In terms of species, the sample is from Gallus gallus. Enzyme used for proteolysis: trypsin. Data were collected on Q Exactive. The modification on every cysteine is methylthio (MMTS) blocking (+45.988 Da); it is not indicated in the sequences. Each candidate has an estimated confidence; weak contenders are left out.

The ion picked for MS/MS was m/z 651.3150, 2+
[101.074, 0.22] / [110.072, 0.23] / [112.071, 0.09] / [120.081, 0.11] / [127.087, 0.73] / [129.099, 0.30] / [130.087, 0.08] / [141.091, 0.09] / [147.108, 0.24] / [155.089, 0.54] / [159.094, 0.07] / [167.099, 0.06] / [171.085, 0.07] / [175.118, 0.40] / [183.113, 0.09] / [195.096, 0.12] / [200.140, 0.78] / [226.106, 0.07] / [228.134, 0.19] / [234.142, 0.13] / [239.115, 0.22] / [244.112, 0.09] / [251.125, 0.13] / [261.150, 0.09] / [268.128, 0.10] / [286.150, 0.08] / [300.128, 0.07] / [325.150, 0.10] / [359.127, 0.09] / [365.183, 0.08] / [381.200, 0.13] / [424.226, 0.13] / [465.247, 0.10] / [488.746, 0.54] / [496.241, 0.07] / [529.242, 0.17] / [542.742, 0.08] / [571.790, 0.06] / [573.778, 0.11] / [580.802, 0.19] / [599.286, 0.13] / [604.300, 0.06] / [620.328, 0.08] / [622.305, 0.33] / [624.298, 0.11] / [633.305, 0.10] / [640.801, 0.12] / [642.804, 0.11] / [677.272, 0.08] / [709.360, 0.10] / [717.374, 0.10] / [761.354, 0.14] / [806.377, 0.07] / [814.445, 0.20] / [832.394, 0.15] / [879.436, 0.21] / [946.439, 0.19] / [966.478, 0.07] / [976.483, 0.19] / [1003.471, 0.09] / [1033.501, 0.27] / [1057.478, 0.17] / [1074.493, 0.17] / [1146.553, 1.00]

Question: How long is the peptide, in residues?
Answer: It has 11 residues.

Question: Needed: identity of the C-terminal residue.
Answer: Lysine, symbol K.

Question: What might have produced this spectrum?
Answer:
1. NIQNAHQDFSK	99%

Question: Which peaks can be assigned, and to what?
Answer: 110.07 (immonium H); 120.08 (immonium F); 130.09 (y1-NH3); 200.14 (a2); 228.13 (b2); 234.14 (y2); 496.24 (y4); 529.24 (y9-NH3++); 624.30 (y5); 642.80 (parent-NH3++); 761.35 (y6); 806.38 (b7); 832.39 (y7); 946.44 (y8); 1057.48 (y9-NH3); 1074.49 (y9)

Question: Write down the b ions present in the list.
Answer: b2 and b7.

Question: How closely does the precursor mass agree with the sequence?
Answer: The computed m/z is 651.3153; the error is therefore -0.4 ppm.

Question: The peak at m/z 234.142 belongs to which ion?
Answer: The signal at m/z 234.142 is annotated y2: the last 2 residues (SK), charge 1+.